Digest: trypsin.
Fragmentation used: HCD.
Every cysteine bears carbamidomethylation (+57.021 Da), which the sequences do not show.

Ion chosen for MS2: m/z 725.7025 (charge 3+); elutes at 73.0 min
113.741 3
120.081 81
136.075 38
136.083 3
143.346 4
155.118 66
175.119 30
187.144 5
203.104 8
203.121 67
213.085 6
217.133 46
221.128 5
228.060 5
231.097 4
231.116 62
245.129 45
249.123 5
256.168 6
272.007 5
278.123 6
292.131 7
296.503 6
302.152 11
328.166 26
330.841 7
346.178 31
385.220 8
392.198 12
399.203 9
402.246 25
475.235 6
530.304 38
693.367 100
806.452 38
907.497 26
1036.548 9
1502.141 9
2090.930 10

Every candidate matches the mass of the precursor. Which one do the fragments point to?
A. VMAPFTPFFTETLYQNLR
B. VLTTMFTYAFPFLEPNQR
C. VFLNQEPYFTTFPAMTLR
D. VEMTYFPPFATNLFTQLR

Chosen: A (VMAPFTPFFTETLYQNLR). Count the b and y ions that match: 10 for A, 2 for B, 1 for C and 1 for D.

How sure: firm
Peak labels:
175.119 → y1
402.246 → y3
530.304 → y4
693.367 → y5
806.452 → y6
907.497 → y7
1036.548 → y8
231.116 → b2
302.152 → b3
399.203 → b4
385.220 → y3-NH3
203.121 → a2
203.104 → internal-TE-CO
213.085 → internal-TE-H2O
217.133 → internal-PF-CO
221.128 → internal-FT-CO
231.097 → internal-TE
245.129 → internal-PF
249.123 → internal-FT
292.131 → internal-YQ
328.166 → internal-PFT-H2O
346.178 → internal-PFT
392.198 → internal-PFF
120.081 → imm. F
136.075 → imm. Y